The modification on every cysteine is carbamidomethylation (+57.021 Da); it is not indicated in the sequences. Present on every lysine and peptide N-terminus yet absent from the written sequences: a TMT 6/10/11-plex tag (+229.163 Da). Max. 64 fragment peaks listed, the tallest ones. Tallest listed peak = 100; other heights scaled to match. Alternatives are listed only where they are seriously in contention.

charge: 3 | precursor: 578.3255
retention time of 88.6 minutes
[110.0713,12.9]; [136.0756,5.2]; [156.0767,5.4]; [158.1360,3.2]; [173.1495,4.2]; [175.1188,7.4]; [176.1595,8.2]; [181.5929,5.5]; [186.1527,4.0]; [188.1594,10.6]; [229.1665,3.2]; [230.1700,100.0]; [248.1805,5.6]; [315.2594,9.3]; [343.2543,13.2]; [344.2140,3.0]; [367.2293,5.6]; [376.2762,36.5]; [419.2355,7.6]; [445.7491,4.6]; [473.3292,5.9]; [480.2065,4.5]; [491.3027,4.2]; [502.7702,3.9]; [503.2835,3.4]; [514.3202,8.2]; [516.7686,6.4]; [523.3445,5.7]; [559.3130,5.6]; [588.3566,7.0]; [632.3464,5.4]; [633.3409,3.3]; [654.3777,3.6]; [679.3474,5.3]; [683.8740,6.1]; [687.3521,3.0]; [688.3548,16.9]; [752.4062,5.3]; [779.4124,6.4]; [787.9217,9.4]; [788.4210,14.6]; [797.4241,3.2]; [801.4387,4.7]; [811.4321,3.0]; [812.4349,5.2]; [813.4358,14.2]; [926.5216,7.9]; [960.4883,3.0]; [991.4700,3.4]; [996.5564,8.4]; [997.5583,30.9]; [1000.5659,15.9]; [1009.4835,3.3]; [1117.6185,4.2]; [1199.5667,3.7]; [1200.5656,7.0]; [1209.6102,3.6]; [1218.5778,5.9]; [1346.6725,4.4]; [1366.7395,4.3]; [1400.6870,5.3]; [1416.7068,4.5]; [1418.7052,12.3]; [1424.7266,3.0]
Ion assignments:
mz,ion
376.2762,y(1) +K
491.3027,y(2) +D
588.3566,y(3) +P
1366.7395,y(10)
683.8740,y(10)^2+
367.2293,b(1) +H
654.3777,b(4) +STV
516.7686,b(7)^2+ +LE[Cation:Na]N
679.3474,b(10)^2+ +LPD
110.0713,Imm-H
230.1700,whole tag
Candidate: HSTVLENLPDK, carrying a sodium ion in place of a proton (+21.982 Da) at an undetermined site (prob. 0.90)

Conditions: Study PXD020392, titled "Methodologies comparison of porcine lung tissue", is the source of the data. The analysed material came from Sus scrofa domesticus. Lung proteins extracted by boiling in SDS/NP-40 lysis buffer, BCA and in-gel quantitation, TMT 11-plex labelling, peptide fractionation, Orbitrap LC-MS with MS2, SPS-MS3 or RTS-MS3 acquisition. Sample conditions: material: lung tissue; tmt mix: control and hydrogen sulfide inhalation lung samples; fraction: fraction 4. Protease used: trypsin. Acquisition: HCD on Orbitrap Fusion Lumos.